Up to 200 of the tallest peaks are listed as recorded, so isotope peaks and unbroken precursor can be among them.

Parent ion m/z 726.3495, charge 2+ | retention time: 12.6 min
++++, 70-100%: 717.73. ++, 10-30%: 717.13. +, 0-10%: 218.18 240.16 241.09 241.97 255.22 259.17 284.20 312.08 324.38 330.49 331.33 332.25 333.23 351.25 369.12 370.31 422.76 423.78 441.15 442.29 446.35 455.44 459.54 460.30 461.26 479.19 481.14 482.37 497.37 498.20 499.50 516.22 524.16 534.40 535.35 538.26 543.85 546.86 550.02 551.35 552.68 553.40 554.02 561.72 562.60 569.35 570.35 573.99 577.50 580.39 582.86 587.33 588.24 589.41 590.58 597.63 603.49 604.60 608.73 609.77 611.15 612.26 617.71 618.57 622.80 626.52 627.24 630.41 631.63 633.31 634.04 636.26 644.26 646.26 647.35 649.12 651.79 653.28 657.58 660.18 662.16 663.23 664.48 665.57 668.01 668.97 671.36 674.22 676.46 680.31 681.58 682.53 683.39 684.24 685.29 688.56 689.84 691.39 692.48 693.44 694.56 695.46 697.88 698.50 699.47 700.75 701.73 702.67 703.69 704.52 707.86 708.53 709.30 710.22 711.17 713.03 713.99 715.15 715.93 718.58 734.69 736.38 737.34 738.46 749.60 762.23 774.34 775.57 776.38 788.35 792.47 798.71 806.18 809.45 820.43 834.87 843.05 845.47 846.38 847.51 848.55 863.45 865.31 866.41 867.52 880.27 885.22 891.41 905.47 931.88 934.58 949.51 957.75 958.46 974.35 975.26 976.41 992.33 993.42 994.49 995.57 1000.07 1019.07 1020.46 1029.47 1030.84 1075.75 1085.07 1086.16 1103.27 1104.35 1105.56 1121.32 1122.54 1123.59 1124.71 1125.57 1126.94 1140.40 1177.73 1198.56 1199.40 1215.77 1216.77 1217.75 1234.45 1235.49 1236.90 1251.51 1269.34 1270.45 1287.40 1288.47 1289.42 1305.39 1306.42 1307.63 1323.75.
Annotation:
  460.30 y4
  461.26 y4+i
  561.72 y9(2+)
  626.52 y10(2+)
  662.16 y11(2+)
  717.73 parent-18(2+)
  865.31 y7
  866.41 y7+i
  974.35 b8-18
  975.26 b8-18+i
  992.33 b8
  993.42 y8
  994.49 y8+i
  1122.54 y9
  1123.59 y9+i
Candidate sequences:
* EAEEKEFEELAK: 99%
Modifications: none
Monoisotopic mass: 1450.6828 Da
Error: +1.2 ppm
Bond coverage: 6 of 11
Protein match: Heat shock protein 90 (LEL_10053, A0A168ATP8)
Neutral mass: 1450.684 Da
Order taken from the database: E6-E8, E9-K12

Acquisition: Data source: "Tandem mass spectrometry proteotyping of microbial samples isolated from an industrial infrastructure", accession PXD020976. Microbial isolates from water of two industrial radionuclide storage pools were cultured and identified by tandem mass spectrometry proteotyping (phylopeptidomics). Each isolate proteome was analysed to determine its taxonomy, with no experimental comparison between conditions. Peptides were produced with trypsin as the protease. Data were collected on LTQ Orbitrap. Expect fragment mass errors of up to 0.5 m/z.